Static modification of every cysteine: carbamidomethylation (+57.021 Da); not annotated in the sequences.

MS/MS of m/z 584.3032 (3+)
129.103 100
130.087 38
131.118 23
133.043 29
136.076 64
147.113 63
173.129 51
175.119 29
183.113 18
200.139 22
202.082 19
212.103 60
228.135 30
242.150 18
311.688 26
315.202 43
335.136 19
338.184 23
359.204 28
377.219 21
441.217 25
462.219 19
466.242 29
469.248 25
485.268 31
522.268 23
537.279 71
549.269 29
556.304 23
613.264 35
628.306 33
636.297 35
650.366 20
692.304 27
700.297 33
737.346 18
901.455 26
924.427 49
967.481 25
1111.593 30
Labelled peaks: 129.103 y1-H2O; 130.087 y1-NH3; 147.113 y1; 200.139 a2; 228.135 b2; 556.304 y10 2+; 901.455 y8; 1111.593 y10
Putative IDs:
1) INSNPNPLVQM(ox)SVGHK - 90%
PTMs: oxidation on M11 | Elemental formula: C74H123N23O24S | Matched intensity: 25% | Cleavages seen: 4 of 15 | Stretches of unproven order: I1-N2, S3-N6, P7-L8, V9-H15

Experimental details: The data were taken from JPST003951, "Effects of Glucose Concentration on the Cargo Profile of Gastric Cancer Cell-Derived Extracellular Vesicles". Taxonomy: Mus musculus. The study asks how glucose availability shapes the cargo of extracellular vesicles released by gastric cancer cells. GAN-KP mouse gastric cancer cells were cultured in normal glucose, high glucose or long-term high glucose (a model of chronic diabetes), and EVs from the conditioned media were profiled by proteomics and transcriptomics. Recorded for this sample: strain: GAN-KP gastric cancer cells; material: extracellular vesicles from conditioned medium. The proteins had been digested by trypsin. The experiment used Q Exactive as its mass spectrometer.